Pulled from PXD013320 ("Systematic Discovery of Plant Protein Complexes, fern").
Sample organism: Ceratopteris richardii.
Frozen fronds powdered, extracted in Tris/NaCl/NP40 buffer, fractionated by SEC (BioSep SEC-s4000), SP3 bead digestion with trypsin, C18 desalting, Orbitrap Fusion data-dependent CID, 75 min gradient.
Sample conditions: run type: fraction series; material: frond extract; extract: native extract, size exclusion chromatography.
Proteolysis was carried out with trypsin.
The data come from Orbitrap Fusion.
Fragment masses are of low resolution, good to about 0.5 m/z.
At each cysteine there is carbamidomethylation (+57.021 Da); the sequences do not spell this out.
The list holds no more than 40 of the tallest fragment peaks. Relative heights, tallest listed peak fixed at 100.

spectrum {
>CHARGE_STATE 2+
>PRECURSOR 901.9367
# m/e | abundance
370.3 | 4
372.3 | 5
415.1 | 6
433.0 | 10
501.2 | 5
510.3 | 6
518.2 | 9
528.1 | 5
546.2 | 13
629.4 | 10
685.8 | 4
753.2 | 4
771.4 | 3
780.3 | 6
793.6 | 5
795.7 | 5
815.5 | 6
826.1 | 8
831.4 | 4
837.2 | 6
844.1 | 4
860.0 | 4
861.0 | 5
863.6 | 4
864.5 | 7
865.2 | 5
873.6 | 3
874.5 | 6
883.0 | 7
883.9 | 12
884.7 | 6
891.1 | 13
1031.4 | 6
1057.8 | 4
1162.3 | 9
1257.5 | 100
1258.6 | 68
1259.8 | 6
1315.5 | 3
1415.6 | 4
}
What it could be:
#1 SSEEIPEQEDAVTQIK [0.90]
Formula: C75H123N19O32 | Monoisotopic mass: 1801.8582 Da | Intensity explained: 58% | Bonds covered: 4 of 15 | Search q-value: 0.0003 | Protein: Uncharacterized protein (KP509_07G019100, A0A8T2UCG8) | Protein's organism: Ceratopteris richardii
Marked peaks:
415.1,b_4-H2O
433.0,b_4
518.2,a_5
528.1,b_5-H2O
546.2,b_5
629.4,y_11++
685.8,y_12++
1031.4,y_9
1257.5,y_11
1258.6,y_11 iso1
1415.6,b_13